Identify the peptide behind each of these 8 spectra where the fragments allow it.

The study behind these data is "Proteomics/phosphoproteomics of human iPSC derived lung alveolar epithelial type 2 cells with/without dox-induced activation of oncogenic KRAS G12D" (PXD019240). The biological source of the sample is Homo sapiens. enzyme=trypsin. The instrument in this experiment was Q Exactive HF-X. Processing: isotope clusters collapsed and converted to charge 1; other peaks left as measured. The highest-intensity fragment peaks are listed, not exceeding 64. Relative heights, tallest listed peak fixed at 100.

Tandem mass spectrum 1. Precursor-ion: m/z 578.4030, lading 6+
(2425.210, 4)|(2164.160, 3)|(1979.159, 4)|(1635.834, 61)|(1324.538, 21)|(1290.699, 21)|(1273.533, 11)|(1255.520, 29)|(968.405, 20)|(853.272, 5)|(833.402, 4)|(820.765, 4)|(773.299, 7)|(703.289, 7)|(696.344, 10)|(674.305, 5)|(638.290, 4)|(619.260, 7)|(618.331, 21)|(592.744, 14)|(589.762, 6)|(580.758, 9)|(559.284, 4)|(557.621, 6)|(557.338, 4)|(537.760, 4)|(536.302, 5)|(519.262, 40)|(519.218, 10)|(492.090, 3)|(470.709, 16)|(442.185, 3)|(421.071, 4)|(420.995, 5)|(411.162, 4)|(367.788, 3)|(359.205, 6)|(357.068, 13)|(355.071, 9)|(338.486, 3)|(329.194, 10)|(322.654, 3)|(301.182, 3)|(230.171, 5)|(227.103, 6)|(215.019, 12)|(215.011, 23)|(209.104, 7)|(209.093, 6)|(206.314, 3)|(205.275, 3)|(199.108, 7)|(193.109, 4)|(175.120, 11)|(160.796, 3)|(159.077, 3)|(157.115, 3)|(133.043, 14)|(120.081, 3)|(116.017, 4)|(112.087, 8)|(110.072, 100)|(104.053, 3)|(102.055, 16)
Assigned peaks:
y1	175.120
y3	329.194
y5	559.284
y6	696.344
y7	833.402
y10^2	589.762
b6	968.405
b8^2	592.744
b9	1255.520
y10-18^2	580.758
b3-18	619.260
b7-18^2	519.218
internal GHSE	411.162
imm E	102.055
imm H	110.072
imm R-17	112.087
imm C(cam)	133.043
cleaved tag	230.171
Putative peptide: (tmt)-C(cam)SC(cam)HGHSEAC(cam)EPETGAC(cam)QGC(cam)QHHTEGPR 90%
Elemental formula: C131[13C]4H206N47[15N]O50S5 | Monoisotopic mass: 3464.3761 Da | Explained intensity: 42% | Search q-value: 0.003 | Source protein: Basement membrane-specific heparan sulfate proteoglycan core protein (HSPG2, P98160)

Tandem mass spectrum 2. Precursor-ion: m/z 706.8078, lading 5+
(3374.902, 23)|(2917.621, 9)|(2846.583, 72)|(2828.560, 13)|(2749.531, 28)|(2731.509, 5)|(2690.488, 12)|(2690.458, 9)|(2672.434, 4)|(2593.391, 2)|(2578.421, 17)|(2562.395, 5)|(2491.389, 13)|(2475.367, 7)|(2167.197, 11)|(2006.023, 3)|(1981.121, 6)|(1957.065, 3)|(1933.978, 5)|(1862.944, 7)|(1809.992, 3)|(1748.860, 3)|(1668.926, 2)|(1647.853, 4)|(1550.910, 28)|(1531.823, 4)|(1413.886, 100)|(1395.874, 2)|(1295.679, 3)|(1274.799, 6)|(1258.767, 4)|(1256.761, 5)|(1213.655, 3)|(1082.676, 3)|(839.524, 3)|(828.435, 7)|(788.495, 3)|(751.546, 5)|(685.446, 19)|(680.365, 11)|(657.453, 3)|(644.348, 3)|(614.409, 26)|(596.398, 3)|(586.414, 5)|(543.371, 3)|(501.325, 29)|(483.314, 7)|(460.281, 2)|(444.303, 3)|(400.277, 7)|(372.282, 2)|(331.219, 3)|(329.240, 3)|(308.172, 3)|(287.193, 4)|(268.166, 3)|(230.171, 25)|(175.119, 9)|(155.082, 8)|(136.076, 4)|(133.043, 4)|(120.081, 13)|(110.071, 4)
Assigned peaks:
y1	175.119
y4	788.495
y6	1274.799
y8	1550.910
y11	1809.992
y12	1957.065
y14	2167.197
y17	2491.389
y18	2578.421
b1	287.193
b2	400.277
b3	501.325
b4	614.409
b5	685.446
b7	839.524
y20-17	2731.509
y21-17	2828.560
b3-18	483.314
b4-18	596.398
a2	372.282
a4	586.414
a5	657.453
internal PGL	268.166
imm F	120.081
cleaved tag	230.171
Putative peptide: (tmt)-GLTLAPGLSPARPLFGSDFEK(tmt)EK(tmt)QQR 99%
Elemental formula: C151[13C]12H264N39[15N]3O44 | Monoisotopic mass: 3529.0025 Da | Explained intensity: 40% | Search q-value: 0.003 | Source protein: Interferon regulatory factor 2-binding protein 1 (IRF2BP1, Q8IU81)

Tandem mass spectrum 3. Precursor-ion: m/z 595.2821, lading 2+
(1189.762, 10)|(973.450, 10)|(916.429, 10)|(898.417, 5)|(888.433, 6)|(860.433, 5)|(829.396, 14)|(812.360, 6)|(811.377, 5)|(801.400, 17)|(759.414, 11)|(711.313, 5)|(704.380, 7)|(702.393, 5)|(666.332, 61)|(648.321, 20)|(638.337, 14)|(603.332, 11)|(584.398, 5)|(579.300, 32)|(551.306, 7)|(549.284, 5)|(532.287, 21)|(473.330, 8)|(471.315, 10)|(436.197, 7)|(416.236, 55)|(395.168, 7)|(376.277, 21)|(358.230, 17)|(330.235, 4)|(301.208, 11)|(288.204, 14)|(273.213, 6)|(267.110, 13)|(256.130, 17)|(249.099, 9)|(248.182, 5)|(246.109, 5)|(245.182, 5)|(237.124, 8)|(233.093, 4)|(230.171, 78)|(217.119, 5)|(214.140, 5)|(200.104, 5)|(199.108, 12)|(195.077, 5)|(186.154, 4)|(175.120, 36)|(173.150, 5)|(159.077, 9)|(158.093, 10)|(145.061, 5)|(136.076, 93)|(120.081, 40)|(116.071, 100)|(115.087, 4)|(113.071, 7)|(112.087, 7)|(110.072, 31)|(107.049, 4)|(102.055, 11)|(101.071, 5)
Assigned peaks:
y1	116.071
y2	217.119
b1	301.208
b2	416.236
b3	579.300
b4	666.332
b5	829.396
b6	916.429
b7	973.450
y2-18	199.108
y3-18	256.130
b4-18	648.321
b5-18	811.377
b6-18	898.417
a1	273.213
a3	551.306
a4	638.337
a5	801.400
a6	888.433
internal SG	145.061
internal GT	159.077
internal SGT	246.109
imm Y	136.076
cleaved tag	230.171
Putative peptide: (tmt)-ADYSYSGTP 99%
Elemental formula: C50[13C]4H77N10[15N]O19 | Monoisotopic mass: 1188.5502 Da | Explained intensity: 60% | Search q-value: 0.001 | Source protein: Protein unc-119 homolog A (UNC119, Q13432)

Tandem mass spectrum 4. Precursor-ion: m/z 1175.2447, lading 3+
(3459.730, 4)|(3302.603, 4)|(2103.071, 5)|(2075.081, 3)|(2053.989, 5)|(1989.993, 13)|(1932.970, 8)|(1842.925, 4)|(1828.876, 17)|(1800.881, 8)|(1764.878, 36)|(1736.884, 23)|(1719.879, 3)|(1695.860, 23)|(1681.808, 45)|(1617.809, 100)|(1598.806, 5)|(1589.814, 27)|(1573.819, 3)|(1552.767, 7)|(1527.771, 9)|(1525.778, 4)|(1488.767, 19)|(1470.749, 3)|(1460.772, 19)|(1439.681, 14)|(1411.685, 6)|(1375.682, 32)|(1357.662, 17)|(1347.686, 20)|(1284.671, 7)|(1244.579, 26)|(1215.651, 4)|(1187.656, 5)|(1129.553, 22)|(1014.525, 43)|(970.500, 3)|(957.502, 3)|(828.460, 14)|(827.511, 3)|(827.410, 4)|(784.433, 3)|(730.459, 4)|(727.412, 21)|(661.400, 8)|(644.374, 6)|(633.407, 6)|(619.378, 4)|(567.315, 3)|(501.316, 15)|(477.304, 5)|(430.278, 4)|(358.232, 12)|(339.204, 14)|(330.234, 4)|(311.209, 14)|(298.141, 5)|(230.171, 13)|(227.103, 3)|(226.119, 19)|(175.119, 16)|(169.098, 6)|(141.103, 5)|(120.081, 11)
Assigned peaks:
y1	175.119
y4	430.278
y5	501.316
y7	727.412
y8	828.460
y9	957.502
y10	1014.525
y11	1129.553
y12	1244.579
y13	1357.662
y14	1470.749
y15	1527.771
y16	1598.806
y17	1695.860
y18	1842.925
b1	358.232
b3	661.400
b10	1439.681
b11	1552.767
b12	1681.808
b13	1828.876
b16	2053.989
b3-17	644.374
b9-64	1215.651
b10-64	1375.682
b11-64	1488.767
b12-64	1617.809
b13-64	1764.878
b15-64	1932.970
b16-64	1989.993
b17-64	2103.071
a1	330.234
a2	477.304
a3	633.407
a10	1411.685
a13	1800.881
internal PA-28	141.103
internal PA	169.098
internal PAG	226.119
internal PE	227.103
internal PEA	298.141
internal PAGL	339.204
internal PAGLID	567.315
imm F	120.081
cleaved tag	230.171
Putative peptide: (tmt)-QFRPPM(ox)GGYC(cam)IEFPAGLIDDGETPEAAALR 99%
Elemental formula: C153[13C]4H240N39[15N]O48S2 | Monoisotopic mass: 3522.7115 Da | Explained intensity: 81% | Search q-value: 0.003 | Source protein: ADP-sugar pyrophosphatase (NUDT5, Q9UKK9)

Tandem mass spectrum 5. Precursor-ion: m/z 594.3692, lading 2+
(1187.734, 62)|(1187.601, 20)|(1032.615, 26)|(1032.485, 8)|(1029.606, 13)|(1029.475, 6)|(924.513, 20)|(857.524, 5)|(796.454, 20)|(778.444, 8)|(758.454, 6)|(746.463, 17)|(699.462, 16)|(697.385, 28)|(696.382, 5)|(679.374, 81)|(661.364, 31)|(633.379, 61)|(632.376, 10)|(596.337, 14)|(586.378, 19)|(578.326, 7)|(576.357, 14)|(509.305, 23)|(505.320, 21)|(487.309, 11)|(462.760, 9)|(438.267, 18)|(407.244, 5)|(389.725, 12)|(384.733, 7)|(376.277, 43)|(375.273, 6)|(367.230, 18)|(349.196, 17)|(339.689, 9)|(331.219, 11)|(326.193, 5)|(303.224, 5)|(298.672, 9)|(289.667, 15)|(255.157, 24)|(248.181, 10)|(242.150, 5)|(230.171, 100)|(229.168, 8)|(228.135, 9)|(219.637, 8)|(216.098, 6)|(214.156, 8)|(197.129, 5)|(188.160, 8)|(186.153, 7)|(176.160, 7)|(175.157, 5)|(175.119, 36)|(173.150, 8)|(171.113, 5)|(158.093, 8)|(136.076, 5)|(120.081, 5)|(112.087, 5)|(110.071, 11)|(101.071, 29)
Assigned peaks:
y1	175.119
y7	758.454
y8	857.524
b1	331.219
b3	487.309
b4	586.378
b5	699.462
y1-17	158.093
a1	303.224
p	1187.734
imm Q	101.071
imm R-17	112.087
cleaved tag	230.171
Putative peptide: (tmt)-TVGVLVSQR 90%
Elemental formula: C49[13C]4H95N14[15N]O15 | Monoisotopic mass: 1186.7237 Da | Explained intensity: 29% | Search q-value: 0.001 | Source protein: HAUS augmin-like complex subunit 5 (HAUS5, O94927)

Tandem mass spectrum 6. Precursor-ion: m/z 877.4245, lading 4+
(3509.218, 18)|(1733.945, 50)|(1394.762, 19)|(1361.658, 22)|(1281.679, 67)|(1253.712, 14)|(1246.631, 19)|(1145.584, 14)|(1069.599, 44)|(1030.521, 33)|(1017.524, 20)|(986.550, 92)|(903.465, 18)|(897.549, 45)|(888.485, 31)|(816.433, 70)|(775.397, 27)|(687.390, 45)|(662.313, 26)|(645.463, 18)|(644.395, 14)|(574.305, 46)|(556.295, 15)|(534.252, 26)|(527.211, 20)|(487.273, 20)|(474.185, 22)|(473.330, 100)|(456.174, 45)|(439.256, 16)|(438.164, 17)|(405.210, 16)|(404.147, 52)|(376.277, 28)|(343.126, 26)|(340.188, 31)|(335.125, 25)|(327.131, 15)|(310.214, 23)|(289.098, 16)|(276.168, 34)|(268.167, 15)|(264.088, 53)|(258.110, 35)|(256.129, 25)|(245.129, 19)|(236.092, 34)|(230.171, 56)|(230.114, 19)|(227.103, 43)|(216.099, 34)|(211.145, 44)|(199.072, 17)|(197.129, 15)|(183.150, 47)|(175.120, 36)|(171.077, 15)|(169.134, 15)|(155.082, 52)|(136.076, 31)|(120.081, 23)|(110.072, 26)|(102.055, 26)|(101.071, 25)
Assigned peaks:
y1	376.277
y2	473.330
y4	644.395
y8	986.550
y11	1253.712
b2	171.077
b3	258.110
b5	474.185
y13-17	1394.762
b5-18	456.174
b6-18	527.211
a3	230.114
internal PGT	256.129
internal PGL	268.167
imm Q	101.071
imm F	120.081
cleaved tag	230.171
Putative peptide: (ac)-AGSDTAPFLSQADDPDDGPVPGTPGLPGSTGNPK(tmt) 60%

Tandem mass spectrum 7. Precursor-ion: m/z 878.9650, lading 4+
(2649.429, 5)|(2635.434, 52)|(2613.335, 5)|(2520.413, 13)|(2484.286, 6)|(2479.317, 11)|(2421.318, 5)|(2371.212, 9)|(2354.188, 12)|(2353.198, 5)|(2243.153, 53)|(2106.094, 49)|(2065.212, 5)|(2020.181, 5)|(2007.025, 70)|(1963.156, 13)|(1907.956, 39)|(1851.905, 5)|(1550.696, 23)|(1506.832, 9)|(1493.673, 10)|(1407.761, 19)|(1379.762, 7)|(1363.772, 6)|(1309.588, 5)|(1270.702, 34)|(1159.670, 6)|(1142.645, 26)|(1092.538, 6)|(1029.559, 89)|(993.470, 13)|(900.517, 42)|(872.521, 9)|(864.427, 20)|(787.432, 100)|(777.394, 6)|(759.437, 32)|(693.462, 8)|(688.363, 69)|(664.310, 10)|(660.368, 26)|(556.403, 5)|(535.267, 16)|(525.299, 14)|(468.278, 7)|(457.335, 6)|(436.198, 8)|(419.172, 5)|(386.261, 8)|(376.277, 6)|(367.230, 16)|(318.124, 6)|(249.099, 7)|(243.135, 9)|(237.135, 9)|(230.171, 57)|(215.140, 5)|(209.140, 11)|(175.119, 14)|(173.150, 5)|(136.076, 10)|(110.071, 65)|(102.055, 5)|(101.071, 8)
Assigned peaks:
y1	175.119
y3	436.198
y4	535.267
y5	664.310
y6	777.394
y7	864.427
y8	993.470
y9	1092.538
y11	1309.588
y13	1493.673
y14	1550.696
y15	1907.956
y16	2007.025
y17	2106.094
y18	2243.153
y19	2371.212
y20	2484.286
y21	2613.335
b1	367.230
b2	468.278
b3	525.299
b4	688.363
b5	787.432
b6	900.517
b7	1029.559
b8	1142.645
b9	1270.702
b10	1407.761
b11	1506.832
b13	1963.156
b14	2020.181
b18	2421.318
b20	2649.429
y2-17	318.124
y3-17	419.172
y19-18	2353.198
y19-17	2354.188
a4	660.368
a5	759.437
a6	872.521
a10	1379.762
internal HV-28	209.140
internal IE-28	215.140
internal HV	237.135
internal IE	243.135
internal VK(tmt)	457.335
internal VVK(tmt)	556.403
internal HVVK(tmt)	693.462
imm Q	101.071
imm E	102.055
imm H	110.071
imm Y	136.076
cleaved tag	230.171
Putative peptide: (tmt)-HTGYVIELQHVVK(tmt)GPSGC(cam)VESLEVTC(cam)R 99%
Elemental formula: C147[13C]8H252N40[15N]2O46S2 | Monoisotopic mass: 3511.8321 Da | Explained intensity: 90% | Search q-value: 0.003 | Source protein: Glutamine--tRNA ligase (QARS1, P47897)

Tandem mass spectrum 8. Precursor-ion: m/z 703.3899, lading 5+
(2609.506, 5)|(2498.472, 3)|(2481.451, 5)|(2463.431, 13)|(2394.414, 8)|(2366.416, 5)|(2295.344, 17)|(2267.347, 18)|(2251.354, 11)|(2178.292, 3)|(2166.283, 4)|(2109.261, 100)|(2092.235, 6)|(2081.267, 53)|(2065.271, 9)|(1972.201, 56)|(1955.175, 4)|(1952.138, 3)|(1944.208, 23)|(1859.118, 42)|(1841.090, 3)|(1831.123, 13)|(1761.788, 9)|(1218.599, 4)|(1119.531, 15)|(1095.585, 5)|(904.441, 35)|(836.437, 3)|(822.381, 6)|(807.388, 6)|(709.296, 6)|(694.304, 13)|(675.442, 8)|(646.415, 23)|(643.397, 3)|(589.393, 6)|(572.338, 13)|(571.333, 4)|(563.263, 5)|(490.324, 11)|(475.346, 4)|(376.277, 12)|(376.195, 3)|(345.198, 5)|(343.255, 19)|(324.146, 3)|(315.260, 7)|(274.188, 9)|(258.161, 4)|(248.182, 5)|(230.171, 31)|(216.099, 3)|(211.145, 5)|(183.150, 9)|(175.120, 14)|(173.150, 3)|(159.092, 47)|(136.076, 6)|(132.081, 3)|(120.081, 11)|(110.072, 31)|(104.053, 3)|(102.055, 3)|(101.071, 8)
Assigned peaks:
y1	175.120
y2	274.188
y4	563.263
y5	694.304
y6	807.388
y7	904.441
y9	1119.531
y10	1218.599
b3	572.338
b11	1859.118
b12	1972.201
b13	2109.261
b14	2295.344
b15	2394.414
b16	2481.451
b17	2609.506
b12-17	1955.175
b13-17	2092.235
b16-18	2463.431
a11	1831.123
a12	1944.208
a13	2081.267
a14	2267.347
a15	2366.416
internal PL-28	183.150
internal PL	211.145
internal SQ	216.099
internal HW	324.146
imm Q	101.071
imm E	102.055
imm M	104.053
imm H	110.072
imm F	120.081
imm W	159.092
cleaved tag	230.171
Putative peptide: (tmt)-RADAGEK(tmt)PK(tmt)AFIHWVSQPLMC(cam)EVR 99%
Elemental formula: C149[13C]12H257N40[15N]3O40S2 | Monoisotopic mass: 3511.9153 Da | Explained intensity: 77% | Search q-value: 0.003 | Source protein: Glutamine--tRNA ligase (QARS1, P47897)